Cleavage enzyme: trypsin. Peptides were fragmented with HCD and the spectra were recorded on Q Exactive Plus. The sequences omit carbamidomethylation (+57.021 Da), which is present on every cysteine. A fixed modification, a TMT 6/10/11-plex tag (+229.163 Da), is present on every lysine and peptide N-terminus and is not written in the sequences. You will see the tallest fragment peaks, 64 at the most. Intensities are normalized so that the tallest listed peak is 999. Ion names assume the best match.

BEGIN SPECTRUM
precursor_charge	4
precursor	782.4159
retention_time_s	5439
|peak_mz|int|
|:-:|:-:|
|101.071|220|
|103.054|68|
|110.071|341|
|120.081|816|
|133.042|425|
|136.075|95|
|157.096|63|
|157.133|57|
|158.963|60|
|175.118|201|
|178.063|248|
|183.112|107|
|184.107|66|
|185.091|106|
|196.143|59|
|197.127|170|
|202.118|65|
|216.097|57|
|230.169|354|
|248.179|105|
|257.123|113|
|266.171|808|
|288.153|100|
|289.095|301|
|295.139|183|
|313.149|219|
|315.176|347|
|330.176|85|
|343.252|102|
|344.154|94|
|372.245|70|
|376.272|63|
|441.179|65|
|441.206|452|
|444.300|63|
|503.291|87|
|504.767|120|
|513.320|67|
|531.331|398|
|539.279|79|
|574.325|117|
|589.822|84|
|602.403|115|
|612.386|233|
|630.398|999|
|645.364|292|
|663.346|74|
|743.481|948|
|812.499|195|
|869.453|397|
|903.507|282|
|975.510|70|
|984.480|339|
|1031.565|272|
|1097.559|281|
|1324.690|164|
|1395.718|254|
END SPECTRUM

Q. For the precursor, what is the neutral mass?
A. Taking the proton mass 1.00728 off the m/z and then multiplying by 4 gives 3125.634 Da.

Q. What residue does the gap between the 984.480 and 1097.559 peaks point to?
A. Measured gap 113.079 versus residue mass 113.084: a match to leucine or isoleucine (L/I).

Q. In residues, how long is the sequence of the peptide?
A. 26 residues in total.

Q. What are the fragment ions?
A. 175.118 [y1]; 503.291 [y4]; 574.325 [y5]; 645.364 [y6]; 869.453 [y8]; 984.480 [y9]; 1097.559 [y10]; 1324.690 [y12]; 1395.718 [y13]; 343.252 [b1]; 444.300 [b2]; 531.331 [b3]; 630.398 [b4]; 743.481 [b5]; 903.507 [b6]; 1031.565 [b7]; 513.320 [b3-H2O]; 612.386 [b4-H2O]; 602.403 [a4]; 157.096 [internal PS-CO]; 185.091 [internal PS]; 216.097 [internal SQ]; 257.123 [internal QQ]; 288.153 [internal TSV]; 289.095 [internal CQ]; 295.139 [internal PSQ-H2O]; 313.149 [internal PSQ]; 344.154 [internal SQQ]; 441.206 [internal PSQQ]; 101.071 [imm. Q]; 110.071 [imm. H]; 120.081 [imm. F]; 133.042 [imm. C(cam)]; 230.169 [whole tag]

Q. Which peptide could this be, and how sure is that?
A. ITSVLCQFPSQQIANILDSHAATLNR
Probability: 0.99

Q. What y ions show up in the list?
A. y1, y4, y5, y6, y8, y9, y10, y12 and y13.

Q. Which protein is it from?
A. Acetyl-CoA carboxylase 1 (Acaca, Q5SWU9), residues 928 to 953.